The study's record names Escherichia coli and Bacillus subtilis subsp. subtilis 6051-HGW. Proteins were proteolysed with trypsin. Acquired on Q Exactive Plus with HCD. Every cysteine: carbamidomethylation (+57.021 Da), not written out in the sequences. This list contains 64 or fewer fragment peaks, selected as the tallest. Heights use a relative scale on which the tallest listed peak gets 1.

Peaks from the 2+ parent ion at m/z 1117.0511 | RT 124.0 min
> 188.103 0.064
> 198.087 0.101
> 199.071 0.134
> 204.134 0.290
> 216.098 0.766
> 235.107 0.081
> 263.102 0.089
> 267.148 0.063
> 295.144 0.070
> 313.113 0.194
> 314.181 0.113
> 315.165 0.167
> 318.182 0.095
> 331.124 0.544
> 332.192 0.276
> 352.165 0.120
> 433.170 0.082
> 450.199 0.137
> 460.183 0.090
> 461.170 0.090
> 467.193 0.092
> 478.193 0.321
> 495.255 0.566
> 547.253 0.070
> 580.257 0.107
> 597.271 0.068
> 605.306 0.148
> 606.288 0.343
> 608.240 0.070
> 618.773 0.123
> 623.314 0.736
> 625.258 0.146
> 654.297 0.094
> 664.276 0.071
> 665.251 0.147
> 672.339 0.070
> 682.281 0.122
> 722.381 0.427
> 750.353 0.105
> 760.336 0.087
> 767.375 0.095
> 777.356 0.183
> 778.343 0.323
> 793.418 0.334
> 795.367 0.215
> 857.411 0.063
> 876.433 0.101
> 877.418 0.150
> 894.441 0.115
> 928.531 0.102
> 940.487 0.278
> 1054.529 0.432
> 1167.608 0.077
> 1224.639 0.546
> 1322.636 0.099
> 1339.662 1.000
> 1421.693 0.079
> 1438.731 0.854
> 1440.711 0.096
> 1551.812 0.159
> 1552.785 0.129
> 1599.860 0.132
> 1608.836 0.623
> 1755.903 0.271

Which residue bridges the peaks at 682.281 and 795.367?
With a residue mass of 113.084, leucine or isoleucine (L/I) matches the gap of 113.086.

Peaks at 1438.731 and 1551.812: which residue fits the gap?
Spacing 113.081 -> leucine or isoleucine (L/I), residue mass 113.084.

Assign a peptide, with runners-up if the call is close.
NTDFFGLVDGLNFAVQYQGK, very high, 99%

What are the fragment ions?
1339.662: y12
1438.731: y13
216.098: b2
623.314: y5
1608.836: y15
495.255: y4
1224.639: y11
331.124: b3
1054.529: y9
722.381: y6
606.288: y5-NH3
793.418: y7
778.343: b7-NH3
478.193: b4
204.134: y2
940.487: y8
332.192: y3
1755.903: y16
795.367: b7
313.113: b3-H2O
777.356: b7-H2O
315.165: y3-NH3
1551.812: y14
665.251: b6-NH3
625.258: b5
450.199: a4
199.071: b2-NH3
682.281: b6
352.165: FFG internal
894.441: b8
314.181: y3-H2O
198.087: b2-H2O
1322.636: y12-NH3
318.182: FGL internal
767.375: a7
467.193: DFFG internal
461.170: b4-NH3
460.183: b4-H2O
263.102: DF internal
235.107: DF-CO internal
1421.693: y13-NH3
1167.608: y10
664.276: b6-H2O
295.144: FF internal
608.240: b5-NH3
188.103: a2
267.148: FF-CO internal

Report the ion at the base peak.
The peak at m/z 1339.662 is y12: the last 12 residues (DGLNFAVQYQGK), charge 1+.

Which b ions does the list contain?
b2, b3, b4, b5, b6, b7 and b8.

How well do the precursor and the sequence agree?
A theoretical m/z of 1117.0498 puts the error at +1.1 ppm.